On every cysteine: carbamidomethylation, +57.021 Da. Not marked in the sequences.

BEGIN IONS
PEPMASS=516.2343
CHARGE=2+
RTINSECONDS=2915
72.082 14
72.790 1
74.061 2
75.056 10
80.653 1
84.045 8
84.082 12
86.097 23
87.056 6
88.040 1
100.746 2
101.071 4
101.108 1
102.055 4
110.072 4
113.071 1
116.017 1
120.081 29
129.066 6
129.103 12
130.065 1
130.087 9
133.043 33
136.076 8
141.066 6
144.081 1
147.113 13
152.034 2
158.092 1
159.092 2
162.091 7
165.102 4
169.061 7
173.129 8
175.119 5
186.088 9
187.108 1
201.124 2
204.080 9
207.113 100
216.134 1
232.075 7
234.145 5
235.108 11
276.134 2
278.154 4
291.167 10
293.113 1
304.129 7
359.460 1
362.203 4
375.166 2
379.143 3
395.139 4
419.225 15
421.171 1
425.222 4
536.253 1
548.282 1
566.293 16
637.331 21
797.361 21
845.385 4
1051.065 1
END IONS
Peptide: SFCAFGAGSK
Posterior probability: 99%
Other possibilities: none in contention
Chemical formula: C45H66N12O14S | Monoisotopic mass: 1030.4542 Da | Precursor error: -0.2 ppm | Precursor neutral mass: 1030.454 Da | Order taken from the database: S1-F2
Fragment assignments: 84.082 is imm(K-NH3), 101.071 is internal GA-CO, 101.108 is imm(K), 120.081 is imm(F), 129.066 is internal GA, 129.103 is y1-H2O, 130.087 is y1-NH3, 133.043 is imm(C(cam)), 147.113 is y1, 186.088 is internal GAG, 204.080 is internal CA-CO, 207.113 is a2, 216.134 is y2-H2O, 232.075 is internal CA, 234.145 is y2, 235.108 is b2, 276.134 is internal AFG, 291.167 is y3, 362.203 is y4, 379.143 is internal FCA, 395.139 is b3, 419.225 is y5, 548.282 is y6-H2O, 566.293 is y6, 637.331 is y7, 797.361 is y8

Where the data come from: Digestion protease: trypsin. These spectra were measured on Q Exactive.